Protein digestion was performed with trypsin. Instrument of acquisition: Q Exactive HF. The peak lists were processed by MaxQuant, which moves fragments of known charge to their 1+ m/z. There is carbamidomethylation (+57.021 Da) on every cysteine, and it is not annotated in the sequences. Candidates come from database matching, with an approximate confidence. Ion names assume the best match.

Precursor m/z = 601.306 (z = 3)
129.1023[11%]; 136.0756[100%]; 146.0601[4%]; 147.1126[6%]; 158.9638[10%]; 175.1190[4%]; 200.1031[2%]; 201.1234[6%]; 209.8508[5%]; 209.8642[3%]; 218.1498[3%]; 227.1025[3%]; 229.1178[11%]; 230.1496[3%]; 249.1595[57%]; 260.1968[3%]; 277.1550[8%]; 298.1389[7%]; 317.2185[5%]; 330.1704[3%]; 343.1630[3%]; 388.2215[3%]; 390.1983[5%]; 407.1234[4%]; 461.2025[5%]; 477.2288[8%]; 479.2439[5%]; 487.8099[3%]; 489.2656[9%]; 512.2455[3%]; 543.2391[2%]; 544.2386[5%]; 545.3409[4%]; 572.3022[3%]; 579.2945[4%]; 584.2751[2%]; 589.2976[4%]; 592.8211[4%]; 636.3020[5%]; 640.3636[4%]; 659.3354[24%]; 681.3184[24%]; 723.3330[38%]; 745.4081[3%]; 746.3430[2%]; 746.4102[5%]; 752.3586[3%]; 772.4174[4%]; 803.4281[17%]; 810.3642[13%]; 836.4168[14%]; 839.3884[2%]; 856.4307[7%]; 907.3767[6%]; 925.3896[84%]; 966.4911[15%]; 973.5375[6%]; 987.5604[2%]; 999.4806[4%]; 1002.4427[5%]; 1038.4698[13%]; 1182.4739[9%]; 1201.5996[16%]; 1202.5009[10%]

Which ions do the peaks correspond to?
y1 = 147.1126; y2 = 218.1498; y3 = 317.2185; y5 = 489.2656; y6 = 636.3020; y7 = 723.3330; y8 = 836.4168; y9 = 999.4806; b6 = 640.3636; b7 = 803.4281; b8 = 966.4911; y1-H2O = 129.1023; y2-NH3 = 201.1234; y6-CH4SO = 572.3022; y7-CH4SO = 659.3354; y8-CH4SO = 772.4174; int. PEA = 298.1389; int. GDVA = 343.1630; int. SM(+15.99)GD = 407.1234; int. PEAY = 461.2025; imm. Y = 136.0756

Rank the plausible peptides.
  ITKPEAYYISM(+15.99)GDVAK	99%